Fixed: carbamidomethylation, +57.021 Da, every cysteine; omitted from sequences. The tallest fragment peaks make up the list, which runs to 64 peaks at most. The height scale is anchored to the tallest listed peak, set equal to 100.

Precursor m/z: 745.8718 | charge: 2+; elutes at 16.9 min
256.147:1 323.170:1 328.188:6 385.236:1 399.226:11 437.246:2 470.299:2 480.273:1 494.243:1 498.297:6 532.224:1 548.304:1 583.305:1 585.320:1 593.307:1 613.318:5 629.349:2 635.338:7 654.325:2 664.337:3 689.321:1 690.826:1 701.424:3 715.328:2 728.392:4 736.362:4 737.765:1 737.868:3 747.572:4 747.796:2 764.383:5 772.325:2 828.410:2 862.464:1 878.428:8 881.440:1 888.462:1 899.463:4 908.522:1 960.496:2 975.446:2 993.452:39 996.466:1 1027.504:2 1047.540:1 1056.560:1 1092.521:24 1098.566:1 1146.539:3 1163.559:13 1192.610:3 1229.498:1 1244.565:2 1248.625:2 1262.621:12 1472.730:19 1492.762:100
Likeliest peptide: LDVAVDNESTNSVK
Confidence: almost certain, 99%
Formula: C61H103N17O26 | Precursor mass error: +2.0 ppm | Intensity explained: 43% | Bond coverage: 8 of 13 | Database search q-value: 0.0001 | Stretches of unproven order: L1-D2, T10-K14
Peak annotations:
256.147 1 unassigned
323.170 1 unassigned
328.188 6 b3
385.236 1 unassigned
399.226 11 b4
437.246 2 unassigned
470.299 2 a5
480.273 1 unassigned
494.243 1 unassigned
498.297 6 b5
532.224 1 unassigned
548.304 1 y5
583.305 1 unassigned
585.320 1 unassigned
593.307 1 unassigned
613.318 5 b6
629.349 2 unassigned
635.338 7 y6
654.325 2 unassigned
664.337 3 unassigned
689.321 1 unassigned
690.826 1 unassigned
701.424 3 unassigned
715.328 2 unassigned
728.392 4 unassigned
736.362 4 unassigned
737.765 1 unassigned
737.868 3 unassigned
747.572 4 unassigned
747.796 2 unassigned
764.383 5 y7
772.325 2 unassigned
828.410 2 unassigned
862.464 1 unassigned
878.428 8 y8
881.440 1 unassigned
888.462 1 unassigned
899.463 4 unassigned
908.522 1 unassigned
960.496 2 unassigned
975.446 2 y9-18
993.452 39 y9
996.466 1 unassigned
1027.504 2 unassigned
1047.540 1 unassigned
1056.560 1 unassigned
1092.521 24 y10
1098.566 1 unassigned
1146.539 3 y11-17
1163.559 13 y11
1192.610 3 unassigned
1229.498 1 unassigned
1244.565 2 unassigned
1248.625 2 unassigned
1262.621 12 y12
1472.730 19 unassigned
1492.762 100 unassigned

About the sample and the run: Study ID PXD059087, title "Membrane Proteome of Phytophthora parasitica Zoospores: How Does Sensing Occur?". The sample was prepared from Phytophthora nicotianae. Sample details: material: zoospore flagella membrane fraction; time: zoospore stage; medium: V8 liquid medium, then 2% water agar for 7 days, zoospores released in water; extract: membrane-enriched (Mem-PER), SDS-PAGE gel band in-gel tryptic digest. The proteins underwent trypsin digestion. MS/MS acquired on timsTOF Pro.